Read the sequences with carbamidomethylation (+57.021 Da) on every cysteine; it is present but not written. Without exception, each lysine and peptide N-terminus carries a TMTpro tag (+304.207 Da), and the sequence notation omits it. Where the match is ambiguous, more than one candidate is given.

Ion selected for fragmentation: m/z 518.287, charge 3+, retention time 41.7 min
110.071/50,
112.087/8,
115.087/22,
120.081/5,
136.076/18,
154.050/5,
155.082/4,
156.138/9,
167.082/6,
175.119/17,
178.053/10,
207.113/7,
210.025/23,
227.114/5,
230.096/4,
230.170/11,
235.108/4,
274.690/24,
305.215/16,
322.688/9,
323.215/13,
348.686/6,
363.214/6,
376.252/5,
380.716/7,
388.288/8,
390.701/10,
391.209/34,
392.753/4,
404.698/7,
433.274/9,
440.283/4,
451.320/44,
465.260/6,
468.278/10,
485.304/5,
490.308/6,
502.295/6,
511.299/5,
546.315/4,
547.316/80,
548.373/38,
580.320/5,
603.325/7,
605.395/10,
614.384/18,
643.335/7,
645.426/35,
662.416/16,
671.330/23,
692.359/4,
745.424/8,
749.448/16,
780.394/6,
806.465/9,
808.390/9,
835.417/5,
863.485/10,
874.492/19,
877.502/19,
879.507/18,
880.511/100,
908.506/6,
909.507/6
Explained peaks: 451.32: y1; 548.37: y2; 274.69: y2++; 605.40: y3; 662.42: y4; 749.45: y5; 376.25: b1; 433.27: b2; 547.32: b3; 305.22: tag ion
Peptide call: AGNPCSGGPK (prob. 0.99)
Mods: only the fixed ones | Elemental formula: C53[13C]14H111N15[15N]4O20S | Theoretical neutral mass: 1551.8325 Da | Bonds covered: 8 of 9 | Protein: Junctophilin-3 (Jph3, Q9ET77) | Position in protein: 590-599 | Species: Mus musculus | Neutral mass: 1551.839 Da | Order not fixed by the main ion series: P4-C5

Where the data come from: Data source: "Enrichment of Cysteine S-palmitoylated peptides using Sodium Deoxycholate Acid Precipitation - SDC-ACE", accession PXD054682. Species in the dataset: Acyrthosiphon pisum and Mus musculus. Sample conditions: material: tissue membrane protein fraction (pooled TMT mix of six tissues); tmt channels: kidney, heart, brain, liver, brown adipose tissue, white adipose tissue (2 replicates each), tissue mixture; extract: SDC-ACE enriched de-palmitoylated peptides; method: TMTpro labelling, high pH RP fractionation, Orbitrap Exploris 480, HCD; fraction: high pH fraction 04. Cleavage enzyme: trypsin. Fragmentation type: HCD.